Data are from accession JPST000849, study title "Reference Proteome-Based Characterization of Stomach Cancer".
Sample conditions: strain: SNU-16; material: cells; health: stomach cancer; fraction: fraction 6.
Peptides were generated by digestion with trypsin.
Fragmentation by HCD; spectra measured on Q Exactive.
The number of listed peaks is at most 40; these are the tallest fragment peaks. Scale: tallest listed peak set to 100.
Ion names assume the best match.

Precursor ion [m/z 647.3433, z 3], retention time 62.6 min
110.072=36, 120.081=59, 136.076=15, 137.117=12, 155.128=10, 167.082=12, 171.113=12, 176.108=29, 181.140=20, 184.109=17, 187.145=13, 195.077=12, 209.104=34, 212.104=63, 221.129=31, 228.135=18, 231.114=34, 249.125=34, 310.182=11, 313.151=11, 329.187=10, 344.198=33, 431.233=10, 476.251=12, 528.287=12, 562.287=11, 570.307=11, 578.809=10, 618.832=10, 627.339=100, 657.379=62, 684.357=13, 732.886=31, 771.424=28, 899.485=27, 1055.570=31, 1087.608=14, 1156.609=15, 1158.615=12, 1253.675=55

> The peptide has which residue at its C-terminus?
Arginine, i.e. R.

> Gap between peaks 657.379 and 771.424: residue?
The separation is 114.045, consistent with asparagine (N) at residue mass 114.043.

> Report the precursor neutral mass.
The neutral mass is 1939.008 Da, from (m/z − 1.00728) × 3.

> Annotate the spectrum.
y11(2+) 627.339 | internal NP 212.104 | y5 657.379 | F immonium 120.081 | y11 1253.675 | H immonium 110.072 | b2 249.125 | b2-H2O 231.114 | b3-H2O 344.198 | a2 221.129 | y9 1055.570 | y13(2+) 732.886 | y6 771.424 | y7 899.485 | y1 181.140 | internal LN 228.135 | internal NP-CO 184.109 | y10 1156.609 | y12(2+) 684.357 | b4 476.251 | y9(2+) 528.287 | internal NPT 313.151 | y10-NH3(2+) 570.307 | y2 310.182 | y10(2+) 578.809 | y11-NH3(2+) 618.832 | y5(2+) 329.187

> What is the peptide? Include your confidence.
FTLNPNPTGVQNPHIER[Label:13C(6)]
P(correct): 99%

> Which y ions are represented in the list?
y1, y2, y5, y6, y7, y9, y10, y11, y12 and y13.

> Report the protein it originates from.
Dual specificity mitogen-activated protein kinase kinase 4 (MAP2K4, P45985), residues 59 to 75.

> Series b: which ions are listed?
b2 and b4.